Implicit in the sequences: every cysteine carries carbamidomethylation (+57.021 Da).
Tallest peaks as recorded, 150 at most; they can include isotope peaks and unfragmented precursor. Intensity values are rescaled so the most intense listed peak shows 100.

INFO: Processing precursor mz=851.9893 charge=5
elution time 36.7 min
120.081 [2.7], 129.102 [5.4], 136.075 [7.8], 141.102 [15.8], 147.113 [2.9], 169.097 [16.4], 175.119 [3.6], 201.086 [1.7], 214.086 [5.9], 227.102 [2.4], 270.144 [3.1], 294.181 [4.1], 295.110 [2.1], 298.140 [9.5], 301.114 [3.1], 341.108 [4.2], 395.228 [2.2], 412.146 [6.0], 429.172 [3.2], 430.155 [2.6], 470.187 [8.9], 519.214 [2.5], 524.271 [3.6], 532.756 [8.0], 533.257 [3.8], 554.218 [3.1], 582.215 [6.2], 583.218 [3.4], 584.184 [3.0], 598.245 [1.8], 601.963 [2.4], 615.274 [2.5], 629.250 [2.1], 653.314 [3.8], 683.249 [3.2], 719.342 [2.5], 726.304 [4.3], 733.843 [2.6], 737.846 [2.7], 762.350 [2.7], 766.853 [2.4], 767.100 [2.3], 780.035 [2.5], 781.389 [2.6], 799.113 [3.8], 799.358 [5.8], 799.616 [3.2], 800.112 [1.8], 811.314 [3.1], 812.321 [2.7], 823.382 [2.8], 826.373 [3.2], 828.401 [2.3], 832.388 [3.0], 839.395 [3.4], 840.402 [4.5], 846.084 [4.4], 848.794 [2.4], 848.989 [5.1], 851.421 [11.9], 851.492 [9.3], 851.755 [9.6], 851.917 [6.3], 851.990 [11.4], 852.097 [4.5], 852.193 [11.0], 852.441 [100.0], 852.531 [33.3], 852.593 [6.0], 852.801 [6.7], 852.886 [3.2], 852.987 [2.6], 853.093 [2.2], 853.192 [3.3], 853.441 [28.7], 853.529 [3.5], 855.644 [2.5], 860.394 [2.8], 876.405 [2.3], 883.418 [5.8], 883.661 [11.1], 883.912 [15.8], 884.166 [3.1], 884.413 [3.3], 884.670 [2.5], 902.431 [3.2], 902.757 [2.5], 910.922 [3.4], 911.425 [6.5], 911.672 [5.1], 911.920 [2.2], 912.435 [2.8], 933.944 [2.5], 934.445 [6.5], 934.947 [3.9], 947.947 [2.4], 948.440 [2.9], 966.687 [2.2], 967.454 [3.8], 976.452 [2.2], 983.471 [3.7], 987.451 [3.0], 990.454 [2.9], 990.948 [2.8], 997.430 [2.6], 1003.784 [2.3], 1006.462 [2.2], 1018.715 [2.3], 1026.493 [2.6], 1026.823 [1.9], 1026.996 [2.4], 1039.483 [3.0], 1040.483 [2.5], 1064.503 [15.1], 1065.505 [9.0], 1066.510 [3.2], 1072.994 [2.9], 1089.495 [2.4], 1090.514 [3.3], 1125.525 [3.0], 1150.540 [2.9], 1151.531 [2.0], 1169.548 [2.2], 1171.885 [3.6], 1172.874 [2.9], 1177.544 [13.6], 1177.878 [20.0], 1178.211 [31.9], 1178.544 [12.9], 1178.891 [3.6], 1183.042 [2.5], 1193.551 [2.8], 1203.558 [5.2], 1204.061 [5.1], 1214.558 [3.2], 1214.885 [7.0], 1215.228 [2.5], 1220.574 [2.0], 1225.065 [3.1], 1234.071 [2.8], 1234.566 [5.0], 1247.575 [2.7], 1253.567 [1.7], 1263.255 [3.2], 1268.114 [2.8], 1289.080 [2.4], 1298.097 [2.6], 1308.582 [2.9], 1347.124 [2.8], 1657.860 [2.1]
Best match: PAEGDGAQPEETPRDGDKPEETQGKAEKDEPGAWEETFK, 90%
Modifications: none
Calculated monoisotopic mass: 4254.9101 Da
Error: -0.0 ppm
Backbone bonds with an ion: 17 of 38
Residues the ladder does not order: P1-A2, G4-D5, G6-A7, P9-K18, P19-E20, E21-K28, G32-A33
Assignments:
mz,ion
1178.21,y31 3+ 2nd isotope
1177.88,y31 3+ isotope
169.10,b2
141.10,a2
1064.50,y9
1177.54,y31 3+
1178.54,y31 3+ 3rd isotope
851.99,precursor 5+
852.19,precursor 5+ isotope
298.14,b3
1065.51,y9 isotope
470.19,b5
532.76,y9 2+
129.10,y1-H2O
1203.56,y21 2+
1204.06,y21 2+ isotope
726.30,b8
294.18,y2
653.31,y5
533.26,y9 2+ isotope
967.45,y8
524.27,y4
839.40,y6
1090.51,y19 2+
902.43,y16-H2O 2+
1066.51,y9 2nd isotope
270.14,a3
301.11,internal GDGA
147.11,y1
1308.58,y11
1193.55,y10
120.08,imm F
395.23,y3
598.25,b7

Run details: The sample was prepared from Homo sapiens. Experimental condition: clinical group: histologically normal; time: fetal; material: ovary; extract: basic reversed-phase peptide fractionation; method: basic reversed-phase fractionation, LTQ Orbitrap Elite; fraction: 22. The spectra were recorded with HCD fragmentation.